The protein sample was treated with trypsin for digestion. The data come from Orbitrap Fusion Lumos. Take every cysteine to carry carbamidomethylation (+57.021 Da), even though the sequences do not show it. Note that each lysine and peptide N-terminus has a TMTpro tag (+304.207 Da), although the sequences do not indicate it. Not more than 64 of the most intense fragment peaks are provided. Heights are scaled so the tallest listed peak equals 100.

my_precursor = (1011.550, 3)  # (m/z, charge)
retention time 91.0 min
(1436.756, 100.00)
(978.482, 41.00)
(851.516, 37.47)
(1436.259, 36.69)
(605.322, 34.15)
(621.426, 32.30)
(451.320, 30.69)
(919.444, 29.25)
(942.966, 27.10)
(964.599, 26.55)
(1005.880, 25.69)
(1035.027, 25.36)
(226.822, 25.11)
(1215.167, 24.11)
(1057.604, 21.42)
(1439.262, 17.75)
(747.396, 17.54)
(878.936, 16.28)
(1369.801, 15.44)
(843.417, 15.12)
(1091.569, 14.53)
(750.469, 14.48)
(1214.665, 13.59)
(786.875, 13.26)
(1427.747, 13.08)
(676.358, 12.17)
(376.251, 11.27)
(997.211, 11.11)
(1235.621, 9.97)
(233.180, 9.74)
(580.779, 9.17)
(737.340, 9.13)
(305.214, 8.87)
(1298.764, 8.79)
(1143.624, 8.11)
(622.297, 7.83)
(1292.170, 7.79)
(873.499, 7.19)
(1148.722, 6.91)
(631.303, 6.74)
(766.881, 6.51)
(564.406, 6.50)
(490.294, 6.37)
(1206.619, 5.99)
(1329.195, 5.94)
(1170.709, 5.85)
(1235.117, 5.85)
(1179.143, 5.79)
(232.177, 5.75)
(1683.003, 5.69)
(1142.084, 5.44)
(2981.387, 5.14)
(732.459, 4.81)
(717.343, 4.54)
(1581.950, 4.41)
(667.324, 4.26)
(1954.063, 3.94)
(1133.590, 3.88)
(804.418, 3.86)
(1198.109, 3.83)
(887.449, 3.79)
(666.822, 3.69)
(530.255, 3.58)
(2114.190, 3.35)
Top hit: unknown
Measured neutral mass: 3031.628 Da